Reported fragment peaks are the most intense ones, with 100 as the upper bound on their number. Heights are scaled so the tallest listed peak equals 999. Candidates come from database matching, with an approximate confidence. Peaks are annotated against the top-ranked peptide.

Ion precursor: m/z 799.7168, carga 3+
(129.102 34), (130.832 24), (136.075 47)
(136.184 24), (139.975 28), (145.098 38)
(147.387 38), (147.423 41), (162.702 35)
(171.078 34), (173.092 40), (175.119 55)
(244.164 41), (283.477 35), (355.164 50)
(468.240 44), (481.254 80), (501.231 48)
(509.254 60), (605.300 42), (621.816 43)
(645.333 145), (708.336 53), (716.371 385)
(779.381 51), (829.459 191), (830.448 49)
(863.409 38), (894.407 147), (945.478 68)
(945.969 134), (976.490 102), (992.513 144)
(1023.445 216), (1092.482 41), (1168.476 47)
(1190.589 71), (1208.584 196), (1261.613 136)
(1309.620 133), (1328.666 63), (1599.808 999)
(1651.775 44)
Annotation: 175.119 -> y1 +R, 645.333 -> y5, 716.371 -> y6 +A, 829.459 -> y7 +L, 992.513 -> y8 +Y, 173.092 -> b2 +TA, 501.231 -> b5 +EQA, 1261.613 -> y11-CH4SO, 145.098 -> a2, 136.075 -> Y immonium
Leading candidate: TAEQATSAAQIADM[Oxidation]YLAQDQVR
Probability: 0.90
Chemical formula: C99H161N29O38S
Calculated mass: 2396.1278 Da
Precursor error: +0.3 ppm
Bond coverage: 7 of 21
From protein: DNA ligase (LOC113494405, A0A7E5VJR0)
Protein positions: 861-882
Organism: Trichoplusia ni
Precursor neutral mass: 2396.129 Da
Order not fixed by the main ion series: T1-A2, E3-A5, T6-M14, Q18-V21

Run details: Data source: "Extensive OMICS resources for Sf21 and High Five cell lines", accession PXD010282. Species listed for the study: Spodoptera frugiperda and Trichoplusia ni. Conditions of this sample: strain: High Five; material: cells; extract: tryptic peptides, high pH reversed-phase prefractionated; method: MaxQuant Andromeda peak list, HCD FTMS. Proteolysis: trypsin. These are deconvoluted peaks, so an ion of higher charge, the precursor included, can appear at its 1+ m/z.